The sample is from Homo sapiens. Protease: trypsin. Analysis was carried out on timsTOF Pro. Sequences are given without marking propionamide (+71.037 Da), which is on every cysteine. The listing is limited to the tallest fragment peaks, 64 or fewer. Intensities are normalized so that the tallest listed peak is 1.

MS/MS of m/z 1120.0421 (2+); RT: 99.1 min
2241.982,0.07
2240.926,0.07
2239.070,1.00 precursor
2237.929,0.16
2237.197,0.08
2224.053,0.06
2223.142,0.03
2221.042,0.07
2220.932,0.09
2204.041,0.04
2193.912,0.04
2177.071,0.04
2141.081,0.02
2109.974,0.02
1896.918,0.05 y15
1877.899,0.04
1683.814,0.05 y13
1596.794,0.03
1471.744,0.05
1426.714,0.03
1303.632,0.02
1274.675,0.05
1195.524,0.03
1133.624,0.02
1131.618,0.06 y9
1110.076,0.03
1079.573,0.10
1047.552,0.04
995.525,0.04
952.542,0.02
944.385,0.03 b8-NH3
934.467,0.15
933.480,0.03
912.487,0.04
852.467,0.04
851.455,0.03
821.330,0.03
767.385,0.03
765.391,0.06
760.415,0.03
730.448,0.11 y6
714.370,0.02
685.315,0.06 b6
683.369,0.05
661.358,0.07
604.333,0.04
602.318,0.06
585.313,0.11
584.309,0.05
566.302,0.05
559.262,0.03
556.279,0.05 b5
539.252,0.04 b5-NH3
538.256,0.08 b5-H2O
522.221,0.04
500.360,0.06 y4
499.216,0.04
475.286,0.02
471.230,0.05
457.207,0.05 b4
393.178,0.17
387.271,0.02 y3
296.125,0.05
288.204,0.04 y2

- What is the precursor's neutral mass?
  2238.070 Da, calculated as (m/z − 1.00728) × 2.

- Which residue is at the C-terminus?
  R, that is, arginine.

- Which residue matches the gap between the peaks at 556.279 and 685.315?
  The gap amounts to 129.036; the matching residue is glutamate (E) at residue mass 129.043.

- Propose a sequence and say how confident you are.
  #1 ENVNVEEM(+15.99)FNCITELVLR (99%)

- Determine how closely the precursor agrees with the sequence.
  The theoretical m/z is 1120.0403, which gives an error of +1.6 ppm.

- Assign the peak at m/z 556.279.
  The peak at m/z 556.279 belongs to b5, i.e. the first 5 residues (ENVNV), charge 1+.

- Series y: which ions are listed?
  y2, y3, y4, y6, y9, y13 and y15.